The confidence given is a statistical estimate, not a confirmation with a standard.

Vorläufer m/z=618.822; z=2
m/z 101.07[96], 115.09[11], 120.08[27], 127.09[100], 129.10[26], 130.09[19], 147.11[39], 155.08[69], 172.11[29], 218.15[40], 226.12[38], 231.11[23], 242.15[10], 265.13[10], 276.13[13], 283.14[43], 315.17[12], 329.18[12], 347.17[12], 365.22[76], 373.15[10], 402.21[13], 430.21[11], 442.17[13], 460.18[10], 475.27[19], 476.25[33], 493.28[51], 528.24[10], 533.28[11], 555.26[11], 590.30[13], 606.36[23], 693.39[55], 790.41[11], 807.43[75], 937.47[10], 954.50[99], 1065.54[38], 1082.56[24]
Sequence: GPQFNSIQFAK (99%)
Chemical formula: C57H85N15O16 | Calculated mass: 1235.6299 Da | Explained intensity: 90% | Cleavages seen: 9 of 10 | Precursor neutral mass: 1235.629 Da
Fragment matches:
m/z 127.09: a2
m/z 954.50: y8
m/z 101.07: imm. Q
m/z 365.22: y3
m/z 807.43: y7
m/z 155.08: b2
m/z 693.39: y6
m/z 493.28: y4
m/z 283.14: b3
m/z 218.15: y2
m/z 147.11: y1
m/z 226.12: int. PQ
m/z 1065.54: y9-NH3
m/z 476.25: y4-NH3
m/z 120.08: imm. F
m/z 129.10: y1-H2O
m/z 1082.56: y9
m/z 606.36: y5
m/z 475.27: y4-H2O
m/z 130.09: y1-NH3
m/z 402.21: a4
m/z 276.13: int. QF
m/z 347.17: int. QFA
m/z 329.18: int. SIQ
m/z 315.17: int. NSI
m/z 533.28: y9-NH3^2
m/z 430.21: b4
m/z 790.41: y7-NH3
m/z 242.15: int. IQ
m/z 265.13: b3-H2O
m/z 937.47: y8-NH3

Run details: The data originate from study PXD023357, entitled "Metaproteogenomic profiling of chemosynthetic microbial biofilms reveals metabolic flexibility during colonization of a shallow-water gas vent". Metaproteogenomic study of filamentous chemosynthetic microbial biofilms at a shallow-water CO2/H2S gas vent, comparing a young biofilm (grown 4 days on glass slides) with an established filament community on rocks. One sample of each stage was analysed by label-free metaproteomics, with metagenomes used for protein identification. The sample: organism: microbial mat metagenome (Epsilon- and Gammaproteobacteria); material: filamentous microbial biofilm; setting: shallow-water marine gas vent, about 3 m depth; extract: total protein, Laemmli buffer and urea, in-gel trypsin digest; method: label-free nanoLC-MS/MS, C18, Q Exactive HF, data-dependent acquisition. The protease used was trypsin.